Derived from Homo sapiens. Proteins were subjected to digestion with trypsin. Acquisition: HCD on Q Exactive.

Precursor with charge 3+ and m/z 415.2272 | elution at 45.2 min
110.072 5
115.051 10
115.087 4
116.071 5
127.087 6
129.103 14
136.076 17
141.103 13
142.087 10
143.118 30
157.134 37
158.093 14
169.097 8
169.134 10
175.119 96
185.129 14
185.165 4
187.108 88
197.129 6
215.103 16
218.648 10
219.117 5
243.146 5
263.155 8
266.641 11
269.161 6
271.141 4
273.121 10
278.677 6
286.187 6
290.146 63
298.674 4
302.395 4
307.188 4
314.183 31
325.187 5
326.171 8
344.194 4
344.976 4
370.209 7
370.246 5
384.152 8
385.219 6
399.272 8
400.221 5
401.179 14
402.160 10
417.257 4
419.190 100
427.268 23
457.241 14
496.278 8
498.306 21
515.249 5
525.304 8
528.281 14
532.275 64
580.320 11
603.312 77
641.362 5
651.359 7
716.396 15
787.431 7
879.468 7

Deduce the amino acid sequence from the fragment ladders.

Precursor at m/z 415.2272 and 3+, hence neutral mass 1242.660 Da.

y ladder from the C-terminus, baseline water + proton = 19.018:
y1 175.119: +156.101 = R
y2 290.146: +115.027 = D
y3 419.190: +129.044 = E
y4 532.275: +113.085 = L/I
y5 603.312: +71.037 = A
y6 716.396: +113.084 = L/I
y7 787.431: +71.035 = A
Step from the final y ion to the whole peptide (MH+): 456.24 = an unresolved gap

b series, N-terminal residue first, counted from a proton (1.007):
b2 215.103: +214.096 = possibly D + V (order not shown)
b 457.241: +242.138 = possibly E + L/I, or K + N (order not shown)
b 528.281: +71.040 = A
b 641.362: +113.081 = L/I

Combined: <214.096><242.138>ALALEDR. These steps give only the mass of each gap. I and L are not distinguished.

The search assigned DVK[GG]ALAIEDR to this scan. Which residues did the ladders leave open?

- DV: calculated 214.095, observed 214.096
- K[GG]: calculated 242.138, observed 242.138
The peptide's calculated mass is 1242.657 Da.

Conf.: confident
Ion assignments: 157.134: internal AL-CO | 158.093: y1-NH3 | 175.119: y1 | 185.129: internal AL | 187.108: a2 | 215.103: b2 | 266.641: y4++ | 273.121: y2-NH3 | 286.187: internal K[GG]A-CO | 290.146: y2 | 314.183: internal K[GG]A | 385.219: y7-H2O++ | 401.179: y3-H2O | 402.160: y3-NH3 | 419.190: y3 | 427.268: internal K[GG]AL | 457.241: b3 | 498.306: internal K[GG]ALA | 515.249: y4-NH3 | 528.281: b4 | 532.275: y4 | 603.312: y5 | 641.362: b5 | 716.396: y6 | 787.431: y7